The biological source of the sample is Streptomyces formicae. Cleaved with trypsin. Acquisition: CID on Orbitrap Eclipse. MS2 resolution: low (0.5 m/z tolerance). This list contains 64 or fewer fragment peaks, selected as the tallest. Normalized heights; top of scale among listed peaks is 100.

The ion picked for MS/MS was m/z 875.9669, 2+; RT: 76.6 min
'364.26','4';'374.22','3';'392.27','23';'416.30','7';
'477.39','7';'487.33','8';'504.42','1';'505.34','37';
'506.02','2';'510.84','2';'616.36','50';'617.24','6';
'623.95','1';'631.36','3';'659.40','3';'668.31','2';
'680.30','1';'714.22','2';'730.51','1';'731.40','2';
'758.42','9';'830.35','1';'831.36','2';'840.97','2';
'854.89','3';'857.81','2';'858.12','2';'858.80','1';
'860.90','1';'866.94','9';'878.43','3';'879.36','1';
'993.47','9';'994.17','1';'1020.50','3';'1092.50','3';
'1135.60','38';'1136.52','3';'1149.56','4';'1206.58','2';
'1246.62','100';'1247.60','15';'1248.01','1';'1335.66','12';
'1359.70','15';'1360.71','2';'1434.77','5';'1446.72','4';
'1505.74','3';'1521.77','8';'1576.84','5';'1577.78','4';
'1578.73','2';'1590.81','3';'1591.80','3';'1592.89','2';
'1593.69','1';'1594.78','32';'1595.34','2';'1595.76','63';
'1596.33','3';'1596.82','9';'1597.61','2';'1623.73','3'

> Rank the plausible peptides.
1. [TMTpro]-SLPGVDFDAEVAAR 99%

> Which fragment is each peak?
416.30 [y4], 616.36 [y6], 731.40 [y7], 878.43 [y8], 993.47 [y9], 1092.50 [y10], 1149.56 [y11], 1246.62 [y12], 1359.70 [y13], 392.27 [b1], 505.34 [b2], 659.40 [b4], 758.42 [b5], 1020.50 [b7], 1135.60 [b8], 1335.66 [b10], 1434.77 [b11], 1505.74 [b12], 1576.84 [b13], 487.33 [b2-H2O], 364.26 [a1], 477.39 [a2], 631.36 [a4], 866.94 [precursor-H2O^2+], 617.24 [y6 M+1], 879.36 [y8 M+1], 1136.52 [b8 M+1], 1247.60 [y12 M+1], 1360.71 [y13 M+1], 1577.78 [b13 M+1]

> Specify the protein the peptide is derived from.
Secreted protein (KY5_1957c, A0A291Q657), residues 439 to 452.

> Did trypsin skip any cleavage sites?
None present.

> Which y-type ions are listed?
y4, y6, y7, y8, y9, y10, y11, y12 and y13.

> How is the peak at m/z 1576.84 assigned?
The peak at m/z 1576.84 is b13: the first 13 residues (SLPGVDFDAEVAA), charge 1+.